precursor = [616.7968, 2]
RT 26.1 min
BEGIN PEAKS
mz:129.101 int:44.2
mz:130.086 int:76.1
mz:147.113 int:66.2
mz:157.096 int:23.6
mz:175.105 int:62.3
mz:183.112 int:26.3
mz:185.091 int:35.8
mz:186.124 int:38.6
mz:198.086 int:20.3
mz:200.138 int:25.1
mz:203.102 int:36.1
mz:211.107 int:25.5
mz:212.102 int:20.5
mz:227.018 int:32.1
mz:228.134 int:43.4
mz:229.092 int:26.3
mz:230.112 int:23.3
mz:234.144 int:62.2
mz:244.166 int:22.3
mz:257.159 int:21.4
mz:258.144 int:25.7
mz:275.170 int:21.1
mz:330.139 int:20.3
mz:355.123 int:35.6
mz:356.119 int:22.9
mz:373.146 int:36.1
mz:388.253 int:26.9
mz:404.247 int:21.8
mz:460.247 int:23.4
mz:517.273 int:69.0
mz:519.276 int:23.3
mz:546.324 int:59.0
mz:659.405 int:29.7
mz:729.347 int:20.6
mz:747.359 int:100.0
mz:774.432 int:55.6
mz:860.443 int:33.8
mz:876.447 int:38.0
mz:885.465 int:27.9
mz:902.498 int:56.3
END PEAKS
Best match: (carb)-TNNLETGPSTR
Estimated confidence: tentative
Marked peaks:
m/z 460.247: y4
m/z 517.273: y5 +G
m/z 747.359: y7 +ET
m/z 860.443: y8 +L
m/z 373.146: b3 +(carb)-TNN
m/z 729.347: y7-18
m/z 356.119: b3-17

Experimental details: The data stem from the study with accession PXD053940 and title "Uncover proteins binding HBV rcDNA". Taxonomy: Homo sapiens. Recorded for this sample: strain: HepG2-NTCP-K7; material: cell extract; time: 5 min; extract: streptavidin bead pull-down, urea elution. Protease for the digest: trypsin. Instrument and fragmentation method: Orbitrap Exploris 480, HCD.